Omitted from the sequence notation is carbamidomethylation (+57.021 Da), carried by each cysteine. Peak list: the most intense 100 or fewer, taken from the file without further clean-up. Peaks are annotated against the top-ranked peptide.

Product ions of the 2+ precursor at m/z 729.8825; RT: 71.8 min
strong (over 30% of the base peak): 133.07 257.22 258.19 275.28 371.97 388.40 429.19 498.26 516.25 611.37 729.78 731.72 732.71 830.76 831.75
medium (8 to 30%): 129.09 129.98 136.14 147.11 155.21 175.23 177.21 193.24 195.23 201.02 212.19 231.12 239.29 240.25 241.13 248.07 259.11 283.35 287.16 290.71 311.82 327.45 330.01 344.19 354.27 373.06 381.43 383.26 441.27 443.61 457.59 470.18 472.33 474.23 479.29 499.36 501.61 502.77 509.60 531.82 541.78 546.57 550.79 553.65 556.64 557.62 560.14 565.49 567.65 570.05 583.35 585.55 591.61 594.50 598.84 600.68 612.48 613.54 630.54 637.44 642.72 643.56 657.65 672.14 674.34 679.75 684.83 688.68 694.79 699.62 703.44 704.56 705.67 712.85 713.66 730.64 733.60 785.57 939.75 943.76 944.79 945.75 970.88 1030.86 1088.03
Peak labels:
y1 +K 147.11
y2 +Q 275.28
y3 +I 388.40
y4 +L 501.61
y5 +E 630.54
y7 +VT 830.76
y8 +I 943.76
y9 +S 1030.86
b3 +(pyro)-QEM 371.97
b4 +G 429.19
b5 +S 516.25
y2-H2O 257.22
b3-H2O 354.27
b5-H2O 498.26
b6-H2O 611.37
a3 344.19
b3 iso1 373.06
b6-H2O iso1 612.48
y7 iso1 831.75
ID: (pyro)-QEMGSIVTELIQK
Posterior probability: 99%
Modifications: cyclisation to pyroglutamate on the N-terminus; Chemical formula: C63H107N15O22S; Mass error: +4.7 ppm; Intensity explained: 32%; Order not fixed by the main ion series: Q1-M3, V7-T8

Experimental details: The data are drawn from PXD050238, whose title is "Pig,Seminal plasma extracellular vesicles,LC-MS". Source organism: Sus scrofa domesticus. Experimental condition: strain: Yorkshire; material: seminal plasma extracellular vesicles; extract: ultracentrifugation-isolated vesicles, urea lysis, FASP trypsin digest. Digestion of the proteins employed trypsin. Instrument: Orbitrap Fusion, HCD. MS2 resolution: low (0.5 m/z tolerance).